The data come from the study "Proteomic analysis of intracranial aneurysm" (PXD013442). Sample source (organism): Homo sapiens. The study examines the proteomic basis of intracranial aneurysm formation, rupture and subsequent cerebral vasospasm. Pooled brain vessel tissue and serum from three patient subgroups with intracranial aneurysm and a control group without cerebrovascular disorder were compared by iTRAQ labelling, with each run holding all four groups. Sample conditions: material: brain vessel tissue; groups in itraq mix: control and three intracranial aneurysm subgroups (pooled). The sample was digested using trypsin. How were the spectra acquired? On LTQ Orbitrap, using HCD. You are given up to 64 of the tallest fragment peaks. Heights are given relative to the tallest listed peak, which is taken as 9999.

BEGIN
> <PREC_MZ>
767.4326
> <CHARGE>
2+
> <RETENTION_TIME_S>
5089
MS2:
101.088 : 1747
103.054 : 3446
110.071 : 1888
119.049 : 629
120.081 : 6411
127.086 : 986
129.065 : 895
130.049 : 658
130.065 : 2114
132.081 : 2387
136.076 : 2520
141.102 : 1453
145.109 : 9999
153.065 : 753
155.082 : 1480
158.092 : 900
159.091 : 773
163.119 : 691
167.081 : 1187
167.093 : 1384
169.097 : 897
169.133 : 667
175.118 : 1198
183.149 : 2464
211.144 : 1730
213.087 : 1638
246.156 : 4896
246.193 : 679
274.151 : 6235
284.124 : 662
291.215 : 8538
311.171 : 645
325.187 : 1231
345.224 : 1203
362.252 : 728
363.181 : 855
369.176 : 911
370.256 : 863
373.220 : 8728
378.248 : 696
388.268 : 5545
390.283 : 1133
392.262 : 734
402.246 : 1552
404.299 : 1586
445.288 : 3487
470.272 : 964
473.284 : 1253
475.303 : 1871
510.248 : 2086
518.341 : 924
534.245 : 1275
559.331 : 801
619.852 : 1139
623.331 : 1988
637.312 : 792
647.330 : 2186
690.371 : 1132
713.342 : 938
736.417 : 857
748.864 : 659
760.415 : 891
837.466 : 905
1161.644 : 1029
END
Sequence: [+144.1021]-EVPLNTIIFMGR
Confidence: 0.99
Modified residues: an iTRAQ 4-plex tag on the N-terminus; Chemical formula: C67[13C]3H116N17[15N]O18S; Theoretical neutral mass: 1532.8507 Da; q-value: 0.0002; Measured neutral mass: 1532.851 Da; Residues whose order the peaks leave open: L4-N5, M10-G11
Peak labels:
y1	175.118
y3	363.181
y4	510.248
y5	623.331
y6	736.417
y7	837.466
y10	1161.644
b1	274.151
b2	373.220
b3	470.272
y1-NH3	158.092
a1	246.156
a2	345.224
internal-PLN	325.187
imm(F)	120.081
cleaved tag	145.109